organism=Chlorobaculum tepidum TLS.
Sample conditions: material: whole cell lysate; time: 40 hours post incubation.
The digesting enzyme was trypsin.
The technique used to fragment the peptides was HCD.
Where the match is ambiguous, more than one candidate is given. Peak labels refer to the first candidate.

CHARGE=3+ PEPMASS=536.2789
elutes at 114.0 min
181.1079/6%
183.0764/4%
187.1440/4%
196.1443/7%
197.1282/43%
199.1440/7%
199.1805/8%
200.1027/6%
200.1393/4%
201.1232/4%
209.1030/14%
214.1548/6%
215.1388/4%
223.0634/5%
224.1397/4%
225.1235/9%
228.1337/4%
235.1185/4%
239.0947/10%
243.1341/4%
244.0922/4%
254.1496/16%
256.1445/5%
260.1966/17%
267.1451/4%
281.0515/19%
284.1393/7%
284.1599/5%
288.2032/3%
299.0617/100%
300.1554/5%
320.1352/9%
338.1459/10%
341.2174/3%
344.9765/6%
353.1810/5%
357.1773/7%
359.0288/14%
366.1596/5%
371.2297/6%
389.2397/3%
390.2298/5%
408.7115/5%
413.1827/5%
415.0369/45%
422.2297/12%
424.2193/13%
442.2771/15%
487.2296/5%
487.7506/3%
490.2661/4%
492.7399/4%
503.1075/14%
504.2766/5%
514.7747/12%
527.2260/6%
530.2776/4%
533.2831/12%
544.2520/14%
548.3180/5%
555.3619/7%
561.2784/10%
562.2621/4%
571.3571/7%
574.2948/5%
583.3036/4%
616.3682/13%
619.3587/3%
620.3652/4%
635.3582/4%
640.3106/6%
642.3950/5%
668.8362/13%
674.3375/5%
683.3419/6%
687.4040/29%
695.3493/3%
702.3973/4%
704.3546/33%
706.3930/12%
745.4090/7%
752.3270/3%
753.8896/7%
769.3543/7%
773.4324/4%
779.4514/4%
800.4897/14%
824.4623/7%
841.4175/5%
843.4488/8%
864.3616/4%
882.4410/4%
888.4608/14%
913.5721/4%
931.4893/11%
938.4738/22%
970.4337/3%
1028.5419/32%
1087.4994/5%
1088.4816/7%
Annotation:
y2 +IK	260.1966
y3 +E	389.2397
y5 +NI	616.3682
y6 +E	745.4090
y7 +W	931.4893
y8 +P	1028.5419
y8²⁺	514.7747
y9²⁺ +H	583.3036
y11²⁺ +EA	683.3419
y3-H2O	371.2297
y9-H2O²⁺	574.2948
y11-H2O²⁺	674.3375
b2-H2O	224.1397
b2-NH3	225.1235
b3-H2O	353.1810
b4-H2O	424.2193
b5-H2O	561.2784
b5-NH3	562.2621
b8-H2O²⁺	487.2296
b9-H2O	1087.4994
b9-NH3	1088.4816
b9-H2O²⁺	544.2520
a2	214.1548
precursor-H2O³⁺	530.2776
EAH-H2O internal	320.1352
EAH internal	338.1459
ENI internal	357.1773
PWE internal	413.1827
PWEN internal	527.2260
PWENI internal	640.3106
PWENIE internal	769.3543
Sequences that fit:
1) QLEAHPWENIEIK, probability 99%
Chemical formula: C73H111N19O22
Monoisotopic mass: 1605.8151 Da
Share of listed intensity explained: 27%
Protein match: 30S ribosomal protein S1 (rpsA, Q8KFN4)
Species: Chlorobaculum tepidum
Looks chimeric with: AIDAM[Oxidation]IPIGR (2+), giving b3 300.1554, y4 442.2771, y5 555.3619, y6 702.3973, y7 773.4324, y8 888.4608